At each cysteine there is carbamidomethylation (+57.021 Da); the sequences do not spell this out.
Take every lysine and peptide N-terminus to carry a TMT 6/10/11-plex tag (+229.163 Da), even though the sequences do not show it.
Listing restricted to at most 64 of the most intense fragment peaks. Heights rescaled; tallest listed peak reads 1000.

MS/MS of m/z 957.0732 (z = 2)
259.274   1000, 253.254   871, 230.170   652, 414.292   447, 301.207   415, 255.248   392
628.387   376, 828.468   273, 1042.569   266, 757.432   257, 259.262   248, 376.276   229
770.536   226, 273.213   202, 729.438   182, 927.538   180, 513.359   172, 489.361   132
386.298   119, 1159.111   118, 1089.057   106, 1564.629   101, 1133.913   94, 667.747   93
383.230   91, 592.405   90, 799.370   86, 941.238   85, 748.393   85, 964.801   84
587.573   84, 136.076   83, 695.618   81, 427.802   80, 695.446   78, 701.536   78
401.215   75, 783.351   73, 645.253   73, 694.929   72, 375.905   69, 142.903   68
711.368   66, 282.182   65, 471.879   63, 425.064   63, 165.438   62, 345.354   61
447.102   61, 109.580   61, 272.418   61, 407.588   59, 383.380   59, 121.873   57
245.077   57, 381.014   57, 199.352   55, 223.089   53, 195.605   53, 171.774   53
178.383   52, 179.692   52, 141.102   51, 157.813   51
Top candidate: ALVDEAVDTPALIK
Reliability: very high, 99%
Mods: only the fixed ones; Theoretical neutral mass: 1912.1287 Da; Neutral mass: 1912.132 Da; Order taken from the database: P10-L12
Annotated peaks:
y1	376.276
y2	489.361
y5	770.536
b1	301.207
b2	414.292
b3	513.359
b4	628.387
b5	757.432
b6	828.468
b7	927.538
b8	1042.569
a1	273.213
a2	386.298
a5	729.438
internal-PAL	282.182
internal-TPAL	383.230
whole tag	230.170

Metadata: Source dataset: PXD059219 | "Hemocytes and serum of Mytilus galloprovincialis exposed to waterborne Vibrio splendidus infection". Material from Mytilus galloprovincialis was analysed. The sample: run type: fraction series; material: hemocytes; tmt mix: 5 control and 5 Vibrio splendidus infected pools; fraction: high pH fraction 4. The peptides result from digestion with trypsin. For these measurements the instrument was LTQ Orbitrap Elite.